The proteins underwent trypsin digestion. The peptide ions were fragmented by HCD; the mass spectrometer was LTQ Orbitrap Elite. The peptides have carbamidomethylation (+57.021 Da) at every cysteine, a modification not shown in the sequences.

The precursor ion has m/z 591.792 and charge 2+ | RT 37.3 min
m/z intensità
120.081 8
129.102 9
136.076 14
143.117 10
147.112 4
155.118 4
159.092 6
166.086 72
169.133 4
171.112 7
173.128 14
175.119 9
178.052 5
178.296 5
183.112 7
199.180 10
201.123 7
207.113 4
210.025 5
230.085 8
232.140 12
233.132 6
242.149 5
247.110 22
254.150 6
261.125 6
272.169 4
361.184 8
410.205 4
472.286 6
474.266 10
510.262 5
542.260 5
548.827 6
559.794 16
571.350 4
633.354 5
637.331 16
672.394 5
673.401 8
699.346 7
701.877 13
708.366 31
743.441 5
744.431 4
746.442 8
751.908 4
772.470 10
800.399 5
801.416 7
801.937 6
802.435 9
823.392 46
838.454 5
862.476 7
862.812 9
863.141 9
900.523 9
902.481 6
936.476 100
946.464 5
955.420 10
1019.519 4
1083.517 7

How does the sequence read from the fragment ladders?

Precursor m/z 591.792 at 2+ works out to 1181.569 Da neutral mass.

With water plus a proton (19.018) as the starting point, the y ladder from the C-terminus reads:
y1 175.119: +156.101 = R
y2 232.140: +57.021 = G
y3 361.184: +129.044 = E
y4 474.266: +113.082 = L/I
y5 637.331: +163.065 = Y
y6 708.366: +71.035 = A
y7 823.392: +115.026 = D
y8 936.476: +113.084 = L/I
y9 1083.517: +147.041 = M(+15.99)
The gap from the last y ion to the whole peptide (MH+) is 99.06, which corresponds to V

Sequence matched: VM(+15.99)LDAYLEGR (theoretical mass 1181.575 Da). The steps do not tell L from I, so the letters chosen there are not shown by the ladders.

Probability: 0.99
Fragment matches: Y immonium at 136.076, y1 at 175.119, b2-CH4SO at 183.112, y2 at 232.140, int M(+15.99)L-CO at 233.132, b2 at 247.110, int M(+15.99)L at 261.125, y3 at 361.184, y4 at 474.266, y9-CH4SO^2 at 510.262, y9^2 at 542.260, precursor-CH4SO^2 at 559.794, y5 at 637.331, y6 at 708.366, y7 at 823.392, y8 at 936.476, y9-CH4SO at 1019.519, y9 at 1083.517